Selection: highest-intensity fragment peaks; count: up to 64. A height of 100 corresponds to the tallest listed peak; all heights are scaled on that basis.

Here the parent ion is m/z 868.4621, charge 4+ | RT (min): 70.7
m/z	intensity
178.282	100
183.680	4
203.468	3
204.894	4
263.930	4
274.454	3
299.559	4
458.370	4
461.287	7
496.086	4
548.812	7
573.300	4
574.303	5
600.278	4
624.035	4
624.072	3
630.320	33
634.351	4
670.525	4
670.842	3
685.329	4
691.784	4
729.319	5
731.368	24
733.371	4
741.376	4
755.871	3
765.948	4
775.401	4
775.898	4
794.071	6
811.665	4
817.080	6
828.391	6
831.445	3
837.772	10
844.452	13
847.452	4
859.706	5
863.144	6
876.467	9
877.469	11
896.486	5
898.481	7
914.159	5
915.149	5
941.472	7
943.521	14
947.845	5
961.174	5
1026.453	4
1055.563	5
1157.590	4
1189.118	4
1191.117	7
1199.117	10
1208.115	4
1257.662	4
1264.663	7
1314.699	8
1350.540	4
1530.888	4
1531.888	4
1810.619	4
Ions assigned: 573.300 = y6; 630.320 = y7 +G; 731.368 = y8 +T; 844.452 = y9 +I; 943.521 = y10 +V; 461.287 = b4; 898.481 = b8; 548.812 = b10^2 +VV; 876.467 = b16^2; 1157.590 = b21^2; 1208.115 = b22^2 +T; 1264.663 = b23^2 +I; 914.159 = b25^3 +VI; 947.845 = b26^3 +T; 1199.117 = b22-18^2
Best match: HPLLPPDQVVANDIELGRDFSTIVITGPNTGGK, 90%
Modified residues: none
Precursor mass error: -0.4 ppm
Matched intensity: 32%
Bonds covered: 11 of 32
Source protein: Putative endonuclease MutS2 (mutSB, P94545)
Species: Bacillus subtilis
Observed mass: 3469.819 Da

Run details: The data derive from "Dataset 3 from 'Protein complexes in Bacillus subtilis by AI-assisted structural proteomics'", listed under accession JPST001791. Biological source: Bacillus subtilis subsp. subtilis str. 168. Sample details: strain: 168; material: cells, soluble proteome; treatment: in-cell crosslinking with DSSO; extract: crosslinked peptides enriched by cation exchange and size exclusion chromatography. Enzyme used for proteolysis: trypsin. MS instrument: Orbitrap Fusion Lumos.